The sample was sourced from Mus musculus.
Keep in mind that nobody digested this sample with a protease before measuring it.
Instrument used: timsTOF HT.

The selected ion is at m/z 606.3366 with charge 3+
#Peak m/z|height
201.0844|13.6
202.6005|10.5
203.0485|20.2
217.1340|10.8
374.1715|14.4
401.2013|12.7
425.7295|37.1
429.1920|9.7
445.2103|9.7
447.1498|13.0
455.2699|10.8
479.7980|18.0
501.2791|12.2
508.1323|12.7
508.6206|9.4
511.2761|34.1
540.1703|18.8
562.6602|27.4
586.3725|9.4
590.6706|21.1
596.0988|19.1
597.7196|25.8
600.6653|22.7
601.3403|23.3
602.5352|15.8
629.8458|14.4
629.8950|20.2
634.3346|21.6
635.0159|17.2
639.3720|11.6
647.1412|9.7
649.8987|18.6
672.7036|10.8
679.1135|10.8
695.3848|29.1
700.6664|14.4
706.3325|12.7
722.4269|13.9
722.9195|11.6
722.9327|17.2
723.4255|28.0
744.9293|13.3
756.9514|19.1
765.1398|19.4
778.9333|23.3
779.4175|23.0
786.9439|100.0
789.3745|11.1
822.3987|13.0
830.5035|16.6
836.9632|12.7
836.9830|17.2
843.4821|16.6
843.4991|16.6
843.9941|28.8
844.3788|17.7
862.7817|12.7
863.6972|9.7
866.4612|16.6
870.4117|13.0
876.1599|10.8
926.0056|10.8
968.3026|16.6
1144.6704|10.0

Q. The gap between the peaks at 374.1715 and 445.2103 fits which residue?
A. Gap of 71.0388 observed, consistent with residue mass 71.0371 for alanine (A).

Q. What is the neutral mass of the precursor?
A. Result 1815.988 Da; calc: (m/z − 1.00728) × 3.

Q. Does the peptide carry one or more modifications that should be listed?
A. No.

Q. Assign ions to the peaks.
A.
586.3725: y5
830.5035: y7
479.7980: y8²⁺
1144.6704: y10
722.4269: y13²⁺
786.9439: y14²⁺
843.4821: y15²⁺
562.6602: y15³⁺
374.1715: b3
445.2103: b4
779.4175: b14²⁺
217.1340: a2
600.6653: p-NH3³⁺
722.9327: y13²⁺ M+1

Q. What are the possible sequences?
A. MLEADLVSKMLRAVLQ (firm)